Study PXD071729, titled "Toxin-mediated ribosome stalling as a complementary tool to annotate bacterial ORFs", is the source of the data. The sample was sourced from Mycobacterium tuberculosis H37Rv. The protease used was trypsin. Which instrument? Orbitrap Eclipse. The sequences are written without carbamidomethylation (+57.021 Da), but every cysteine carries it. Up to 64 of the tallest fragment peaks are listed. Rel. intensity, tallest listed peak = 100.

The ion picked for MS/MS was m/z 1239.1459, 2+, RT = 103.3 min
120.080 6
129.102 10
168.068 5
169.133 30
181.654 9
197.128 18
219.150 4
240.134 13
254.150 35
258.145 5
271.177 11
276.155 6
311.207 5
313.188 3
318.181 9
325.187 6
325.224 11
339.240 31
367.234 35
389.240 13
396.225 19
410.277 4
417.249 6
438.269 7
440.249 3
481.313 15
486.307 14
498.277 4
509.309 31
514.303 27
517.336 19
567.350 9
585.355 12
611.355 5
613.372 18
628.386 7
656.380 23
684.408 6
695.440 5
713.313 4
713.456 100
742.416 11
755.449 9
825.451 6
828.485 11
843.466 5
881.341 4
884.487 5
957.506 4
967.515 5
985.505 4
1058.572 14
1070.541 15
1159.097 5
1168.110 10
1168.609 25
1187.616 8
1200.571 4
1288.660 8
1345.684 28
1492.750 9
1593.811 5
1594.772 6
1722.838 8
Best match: AAPVGLFVETFGTETEDPVKIEK, probability 0.99
Modifications: none | Calculated mass: 2476.2737 Da | Share of listed intensity explained: 78% | Bond coverage: 17 of 22 | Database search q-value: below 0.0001 | Protein: S-adenosylmethionine synthase (metK, P9WGV1) | Neutral mass: 2476.277 Da | Residues the ladder does not order: V4-G5, T15-E16, P18-V19, E22-K23
Peak identities: 713.456 -> y6; 254.150 -> PVG internal; 367.234 -> PVGL internal; 509.309 -> b6; 169.133 -> PV-CO internal; 1345.684 -> y12; 514.303 -> PVGLF internal; 1168.609 -> y21++ isotope; 656.380 -> b7; 517.336 -> y4; 396.225 -> b5; 613.372 -> PVGLFV internal; 197.128 -> PV internal; 481.313 -> a6; 1058.572 -> y9; 240.134 -> b3; 389.240 -> y3; 828.485 -> y7; 325.224 -> PVK internal; 1168.110 -> y21++; 129.102 -> y1-H2O; 1492.750 -> y13; 567.350 -> PVKIE internal; 318.181 -> GLF internal; 755.449 -> b8; 1288.660 -> y11; 1722.838 -> y15; 1187.616 -> y10; 628.386 -> a7; 120.080 -> imm F; 276.155 -> y2; 417.249 -> VGLF internal; 325.187 -> APVG internal; 695.440 -> y6-H2O; 1159.097 -> y21-H2O++; 884.487 -> b9; 967.515 -> b10-H2O; 258.145 -> y2-H2O; 1593.811 -> y14; 440.249 -> DPVK internal